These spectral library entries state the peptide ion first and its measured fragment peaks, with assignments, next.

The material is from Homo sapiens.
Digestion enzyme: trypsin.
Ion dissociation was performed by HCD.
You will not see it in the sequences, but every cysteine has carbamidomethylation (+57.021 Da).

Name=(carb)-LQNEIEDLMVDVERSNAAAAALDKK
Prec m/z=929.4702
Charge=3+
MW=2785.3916
120.081 -> I=21
129.102 -> I=96 a1
130.086 -> I=16 y1-NH3
131.118 -> I=18
136.076 -> I=18
147.112 -> I=33 y1
157.097 -> I=25 b1
201.123 -> I=13
215.138 -> I=13
226.081 -> I=27 int. NE-H2O
226.118 -> I=18
242.149 -> I=46
243.108 -> I=28 int. QN
244.091 -> I=30 int. NE
244.128 -> I=31 int. DK
275.207 -> I=63 y2
285.156 -> I=24 b2
294.181 -> I=25
312.156 -> I=12
338.096 -> I=12
355.124 -> I=24
356.193 -> I=16
357.176 -> I=19 int. NEI
357.212 -> I=13 int. LDK
358.161 -> I=20 int. IED
372.151 -> I=20 int. QNE
390.234 -> I=40 y3
399.198 -> I=12 b3
407.266 -> I=24
422.203 -> I=12
423.164 -> I=59
423.187 -> I=17
440.214 -> I=13
468.208 -> I=18
485.236 -> I=17 int. QNEI
503.319 -> I=19 y4
522.233 -> I=38
523.234 -> I=40
528.240 -> I=28 b4
556.347 -> I=13 y5-H2O
574.357 -> I=21 y5
716.433 -> I=19 y7
722.400 -> I=23 y14 2+
779.915 -> I=21 y15 2+
829.443 -> I=37 y16 2+
871.439 -> I=22
894.970 -> I=23 y17 2+
951.505 -> I=62 y18 2+
1000.024 -> I=14 y19-H2O 2+
1009.018 -> I=79 y19 2+
1064.535 -> I=31 y20-H2O 2+
1073.542 -> I=100 y20 2+
1130.081 -> I=73 y21 2+
1169.595 -> I=12
1194.614 -> I=21 y22 2+
1234.613 -> I=14
1242.631 -> I=21 y23-H2O 2+
1251.625 -> I=67 y23 2+
1284.648 -> I=15
1307.152 -> I=17 y24-NH3 2+
1514.750 -> I=12
1657.900 -> I=12 y16
1742.873 -> I=12
1871.913 -> I=20
Reliability: high, 99%